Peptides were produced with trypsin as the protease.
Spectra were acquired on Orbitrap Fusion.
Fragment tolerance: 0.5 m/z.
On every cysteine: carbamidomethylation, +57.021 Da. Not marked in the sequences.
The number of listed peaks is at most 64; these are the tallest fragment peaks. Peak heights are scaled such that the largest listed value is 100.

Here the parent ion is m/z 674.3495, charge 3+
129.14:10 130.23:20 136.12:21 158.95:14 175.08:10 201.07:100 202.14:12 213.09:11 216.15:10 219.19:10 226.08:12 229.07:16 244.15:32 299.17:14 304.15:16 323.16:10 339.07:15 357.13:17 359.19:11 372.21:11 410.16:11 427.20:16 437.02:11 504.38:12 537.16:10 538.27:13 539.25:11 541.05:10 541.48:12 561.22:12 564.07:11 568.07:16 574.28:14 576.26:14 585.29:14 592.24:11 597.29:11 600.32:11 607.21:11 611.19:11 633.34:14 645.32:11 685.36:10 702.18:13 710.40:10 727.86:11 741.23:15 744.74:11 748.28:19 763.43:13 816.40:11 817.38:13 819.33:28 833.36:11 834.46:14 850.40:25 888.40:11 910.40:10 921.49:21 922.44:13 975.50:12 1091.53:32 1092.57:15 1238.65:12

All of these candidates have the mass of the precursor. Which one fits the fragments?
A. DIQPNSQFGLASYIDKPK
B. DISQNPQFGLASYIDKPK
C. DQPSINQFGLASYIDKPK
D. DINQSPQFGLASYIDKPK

A, sequence DIQPNSQFGLASYIDKPK.

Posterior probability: 99%
Annotation: 244.15 (y2); 372.21 (y3); 600.32 (y5); 763.43 (y6); 850.40 (y7); 921.49 (y8); 1091.53 (y10); 1238.65 (y11); 727.86 (y13++); 229.07 (b2); 357.13 (b3); 226.08 (y2-H2O); 816.40 (b15-H2O++); 201.07 (a2); 833.36 (y7-NH3 or y15++); 136.12 (immonium Y); 922.44 (y8 13C); 1092.57 (y10 13C)